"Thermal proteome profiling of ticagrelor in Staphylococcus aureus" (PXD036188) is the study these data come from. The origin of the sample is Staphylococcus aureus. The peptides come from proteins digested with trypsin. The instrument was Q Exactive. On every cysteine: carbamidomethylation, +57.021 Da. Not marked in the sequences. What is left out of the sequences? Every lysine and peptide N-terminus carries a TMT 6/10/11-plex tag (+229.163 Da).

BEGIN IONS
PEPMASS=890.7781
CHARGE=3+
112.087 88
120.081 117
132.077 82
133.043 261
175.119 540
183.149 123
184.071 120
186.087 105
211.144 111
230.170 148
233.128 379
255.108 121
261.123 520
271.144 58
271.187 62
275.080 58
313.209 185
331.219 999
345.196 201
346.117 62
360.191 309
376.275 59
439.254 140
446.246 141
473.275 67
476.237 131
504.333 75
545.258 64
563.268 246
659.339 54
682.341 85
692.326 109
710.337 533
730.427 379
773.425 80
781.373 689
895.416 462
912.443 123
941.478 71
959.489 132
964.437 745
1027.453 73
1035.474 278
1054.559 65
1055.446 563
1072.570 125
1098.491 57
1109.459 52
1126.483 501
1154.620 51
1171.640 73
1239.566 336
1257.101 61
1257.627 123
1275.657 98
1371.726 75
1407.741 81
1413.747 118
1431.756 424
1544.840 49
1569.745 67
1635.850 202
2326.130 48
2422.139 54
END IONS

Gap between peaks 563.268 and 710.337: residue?
For a gap of 147.069, the match is phenylalanine (F), with residue mass 147.068.

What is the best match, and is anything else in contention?
DMSFANCALPYVIGEVVEDRR (confidence 99%)

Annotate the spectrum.
112.087 [imm(R-NH3)] | 120.081 [imm(F)] | 133.043 [imm(C(cam))] | 175.119 [y1] | 183.149 [int LP-CO] | 186.087 [int AN] | 211.144 [int LP] | 230.170 [cleaved tag] | 233.128 [int PY-CO] | 261.123 [int PY] | 275.080 [int NC] | 313.209 [y2-H2O] | 331.219 [y2] | 345.196 [b1] | 346.117 [int ANC] | 360.191 [int PYV] | 446.246 [y3] | 473.275 [int LPYV] | 476.237 [b2] | 545.258 [b3-H2O] | 563.268 [b3] | 659.339 [y11-NH3(2+)] | 682.341 [a4] | 692.326 [b4-H2O] | 710.337 [b4] | 773.425 [y6] | 781.373 [b5] | 895.416 [b6] | 941.478 [y8-H2O] | 959.489 [y8] | 1027.453 [a7] | 1054.559 [y9-H2O] | 1055.446 [b7] | 1072.570 [y9] | 1098.491 [a8] | 1109.459 [b8-NH3] | 1126.483 [b8] | 1154.620 [y10-NH3] | 1171.640 [y10] | 1239.566 [b9] | 1413.747 [y12-H2O] | 1431.756 [y12] | 1544.840 [y13] | 2326.130 [y20]